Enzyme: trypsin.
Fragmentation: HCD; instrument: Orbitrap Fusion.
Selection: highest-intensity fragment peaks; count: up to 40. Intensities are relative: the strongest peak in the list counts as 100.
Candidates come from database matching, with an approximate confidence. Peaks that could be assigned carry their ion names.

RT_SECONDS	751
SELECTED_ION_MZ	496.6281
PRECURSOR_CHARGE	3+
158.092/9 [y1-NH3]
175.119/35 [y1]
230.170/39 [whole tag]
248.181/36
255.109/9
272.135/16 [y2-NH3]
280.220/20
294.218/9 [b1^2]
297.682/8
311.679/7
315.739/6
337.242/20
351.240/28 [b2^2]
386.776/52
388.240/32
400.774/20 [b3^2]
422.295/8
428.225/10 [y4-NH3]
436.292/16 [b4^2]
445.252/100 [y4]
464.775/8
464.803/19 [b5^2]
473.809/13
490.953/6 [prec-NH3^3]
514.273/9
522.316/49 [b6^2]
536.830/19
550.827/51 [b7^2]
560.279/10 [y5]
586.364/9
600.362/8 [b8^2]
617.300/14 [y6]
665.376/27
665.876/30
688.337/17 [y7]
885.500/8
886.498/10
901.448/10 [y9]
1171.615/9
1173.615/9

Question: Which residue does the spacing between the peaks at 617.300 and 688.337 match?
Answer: A residue mass of 71.037, that of alanine (A), matches the observed gap of 71.037.

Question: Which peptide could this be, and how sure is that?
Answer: [TMT6plex]-K[TMT6plex]NVAGDGVNR [confident]

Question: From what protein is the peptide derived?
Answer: Rabphilin-3A (Rph3a, P47709), residues 84 to 93.

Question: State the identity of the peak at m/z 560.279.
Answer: The peak at m/z 560.279 is assigned to y5, which represents the last 5 residues (DGVNR), charge 1+.

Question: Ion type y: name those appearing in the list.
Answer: y1, y4, y5, y6, y7 and y9.

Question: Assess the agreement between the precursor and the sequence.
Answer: The calculated m/z comes out at 496.6280, for an error of +0.2 ppm.